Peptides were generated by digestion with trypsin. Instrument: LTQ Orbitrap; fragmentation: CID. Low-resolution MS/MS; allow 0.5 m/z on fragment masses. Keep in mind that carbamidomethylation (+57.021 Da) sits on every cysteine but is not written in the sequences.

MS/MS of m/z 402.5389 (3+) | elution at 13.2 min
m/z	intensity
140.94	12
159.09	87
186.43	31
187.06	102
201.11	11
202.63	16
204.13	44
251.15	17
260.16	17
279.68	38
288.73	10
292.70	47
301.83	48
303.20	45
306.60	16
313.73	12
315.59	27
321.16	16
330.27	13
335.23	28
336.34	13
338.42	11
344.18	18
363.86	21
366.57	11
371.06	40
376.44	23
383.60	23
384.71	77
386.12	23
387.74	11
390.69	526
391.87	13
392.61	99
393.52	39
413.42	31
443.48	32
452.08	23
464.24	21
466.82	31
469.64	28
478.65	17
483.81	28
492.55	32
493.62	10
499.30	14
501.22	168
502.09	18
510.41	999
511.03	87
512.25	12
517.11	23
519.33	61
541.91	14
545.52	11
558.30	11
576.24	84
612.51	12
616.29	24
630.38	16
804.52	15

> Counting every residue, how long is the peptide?
12 residues long.

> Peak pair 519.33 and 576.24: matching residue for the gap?
With a residue mass of 57.02, glycine (G) matches the gap of 56.91.

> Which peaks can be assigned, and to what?
y2 = 204.13; y3 = 303.20; y5 = 519.33; y6 = 576.24; y9^2 = 466.82; y10^2 = 510.41; b2 = 187.06; b5 = 517.11; b6^2 = 315.59; y6-18^2 = 279.68; b8-18^2 = 392.61; a2 = 159.09; y5-18 or y10-18^2 = 501.22

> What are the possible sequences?
DASKDLGDTVGK 0.99